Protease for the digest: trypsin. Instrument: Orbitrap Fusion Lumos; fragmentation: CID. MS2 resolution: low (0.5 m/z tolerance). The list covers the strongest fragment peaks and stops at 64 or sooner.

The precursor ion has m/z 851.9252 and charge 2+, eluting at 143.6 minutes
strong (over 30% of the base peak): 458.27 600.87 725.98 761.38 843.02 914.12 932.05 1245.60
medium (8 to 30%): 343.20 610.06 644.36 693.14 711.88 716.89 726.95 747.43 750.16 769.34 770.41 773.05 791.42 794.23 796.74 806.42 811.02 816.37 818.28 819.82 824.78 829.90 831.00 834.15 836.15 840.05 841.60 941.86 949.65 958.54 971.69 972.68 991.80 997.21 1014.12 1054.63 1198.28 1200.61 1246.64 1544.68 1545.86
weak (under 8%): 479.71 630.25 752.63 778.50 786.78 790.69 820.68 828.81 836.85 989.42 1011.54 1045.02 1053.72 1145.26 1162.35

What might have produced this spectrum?
(+229.16)-IDTRNELESYAY (confidence 99%)

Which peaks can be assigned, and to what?
1245.60 (y10) | 343.20 (b1 +(+229.16)-I) | 458.27 (b2 +D) | 958.54 (b6) | 479.71 (b6++) | 1200.61 (b8 +LE) | 600.87 (b8++) | 644.36 (b9++ +S) | 725.98 (b10++ +Y) | 761.38 (b11++ +A) | 1053.72 (b7-H2O) | 1054.63 (b7-NH3) | 843.02 (precursor-H2O++) | 1246.64 (y10 isotope)

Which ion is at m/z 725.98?
Identity of m/z 725.98: b10++ - the first 10 residues (IDTRNELESY), charge 2+.